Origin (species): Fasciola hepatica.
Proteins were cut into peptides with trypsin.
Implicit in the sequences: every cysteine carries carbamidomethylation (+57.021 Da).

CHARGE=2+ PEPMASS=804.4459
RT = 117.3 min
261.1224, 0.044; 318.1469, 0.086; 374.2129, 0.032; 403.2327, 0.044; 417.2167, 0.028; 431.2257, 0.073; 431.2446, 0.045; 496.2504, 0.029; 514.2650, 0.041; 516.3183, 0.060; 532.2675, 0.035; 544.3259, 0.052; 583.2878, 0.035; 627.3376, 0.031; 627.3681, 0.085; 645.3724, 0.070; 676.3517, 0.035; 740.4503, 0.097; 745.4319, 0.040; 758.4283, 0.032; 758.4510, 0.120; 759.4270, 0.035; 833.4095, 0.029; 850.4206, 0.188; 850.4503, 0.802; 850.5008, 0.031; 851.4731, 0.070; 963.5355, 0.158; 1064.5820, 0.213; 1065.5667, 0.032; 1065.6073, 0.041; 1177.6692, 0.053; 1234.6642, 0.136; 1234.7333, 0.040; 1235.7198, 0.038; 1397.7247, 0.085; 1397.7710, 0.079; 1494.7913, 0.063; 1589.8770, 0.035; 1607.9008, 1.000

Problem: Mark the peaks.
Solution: 318.1469 (internal-PYG) | 374.2129 (b3) | 417.2167 (y8-NH3 2+) | 431.2257 (b4) | 496.2504 (y4) | 516.3183 (a5) | 544.3259 (b5) | 583.2878 (y5) | 627.3376 (b6-H2O) | 645.3724 (b6) | 740.4503 (b7-H2O) | 758.4510 (b7) | 833.4095 (y8-NH3) | 850.4503 (y8) | 963.5355 (y9) | 1064.5820 (y10) | 1177.6692 (y11) | 1234.6642 (y12) | 1397.7247 (y13) | 1494.7913 (y14) | 1607.9008 (prec)

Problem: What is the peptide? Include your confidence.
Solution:
#1 LPYGLTIPGLSSAYR (confidence 0.99)

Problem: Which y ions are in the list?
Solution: y4, y5, y8, y9, y10, y11, y12, y13 and y14.

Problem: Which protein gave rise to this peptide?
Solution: T-cell immunomodulatory protein (D915_001347, A0A4E0RM90), residues 591 to 605.

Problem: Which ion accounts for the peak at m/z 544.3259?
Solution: The annotation at m/z 544.3259 is b5, which stands for the first 5 residues (LPYGL), charge 1+.

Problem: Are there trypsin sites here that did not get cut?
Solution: No.